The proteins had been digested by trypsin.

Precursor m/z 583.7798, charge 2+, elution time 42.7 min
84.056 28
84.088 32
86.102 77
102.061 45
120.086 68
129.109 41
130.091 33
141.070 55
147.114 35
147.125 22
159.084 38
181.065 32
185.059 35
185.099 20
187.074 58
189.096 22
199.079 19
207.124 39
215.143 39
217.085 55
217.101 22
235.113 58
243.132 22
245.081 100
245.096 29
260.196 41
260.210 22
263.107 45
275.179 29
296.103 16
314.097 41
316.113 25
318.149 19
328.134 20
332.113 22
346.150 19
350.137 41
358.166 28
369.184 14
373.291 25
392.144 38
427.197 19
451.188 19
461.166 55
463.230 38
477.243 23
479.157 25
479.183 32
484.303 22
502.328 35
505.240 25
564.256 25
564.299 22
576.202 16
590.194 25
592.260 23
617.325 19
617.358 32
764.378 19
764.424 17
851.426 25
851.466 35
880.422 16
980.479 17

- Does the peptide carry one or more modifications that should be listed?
  None.

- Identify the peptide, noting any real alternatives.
  1) ADESFDEIIK 99%

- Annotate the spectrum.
  b2 (187.074), y2 (260.196), a2 (159.084), y1 (147.114), y7 (851.466), y4 (502.328), y1-NH3 (130.091), y5 (617.358), y3 (373.291), b3 (316.113), y4-H2O (484.303), y6 (764.424), y8 (980.479)

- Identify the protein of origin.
  Glutamate-1-semialdehyde 2,1-aminomutase (hemL, P56115, Helicobacter pylori), residues 419 to 428.

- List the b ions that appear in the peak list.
  b2 and b3.

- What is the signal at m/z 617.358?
  The peak at m/z 617.358 is assigned to y5, which represents the last 5 residues (DEIIK), charge 1+.

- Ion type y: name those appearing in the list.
  y1, y2, y3, y4, y5, y6, y7 and y8.